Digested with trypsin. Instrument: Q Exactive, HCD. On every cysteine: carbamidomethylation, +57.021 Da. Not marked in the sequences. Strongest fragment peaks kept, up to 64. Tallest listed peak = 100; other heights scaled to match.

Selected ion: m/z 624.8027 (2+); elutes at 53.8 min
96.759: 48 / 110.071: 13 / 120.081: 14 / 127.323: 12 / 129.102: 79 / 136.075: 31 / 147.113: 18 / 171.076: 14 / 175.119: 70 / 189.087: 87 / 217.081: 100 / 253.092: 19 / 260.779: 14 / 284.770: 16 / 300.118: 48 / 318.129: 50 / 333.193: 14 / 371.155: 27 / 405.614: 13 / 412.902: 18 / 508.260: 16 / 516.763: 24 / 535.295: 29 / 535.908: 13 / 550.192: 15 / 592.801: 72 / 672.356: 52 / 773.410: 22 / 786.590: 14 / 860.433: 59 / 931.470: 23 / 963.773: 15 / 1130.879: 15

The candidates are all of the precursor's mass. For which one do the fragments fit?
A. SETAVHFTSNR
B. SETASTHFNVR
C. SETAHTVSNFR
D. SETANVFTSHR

B: SETASTHFNVR.

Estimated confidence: firm
Peak labels:
m/z 110.07: imm. H
m/z 120.08: imm. F
m/z 175.12: y1+
m/z 189.09: a2+
m/z 217.08: b2+
m/z 300.12: b3-H2O+
m/z 318.13: b3+
m/z 371.16: b4-H2O+
m/z 516.76: y9++
m/z 535.30: y4+
m/z 672.36: y5+
m/z 773.41: y6+
m/z 860.43: y7+
m/z 931.47: y8+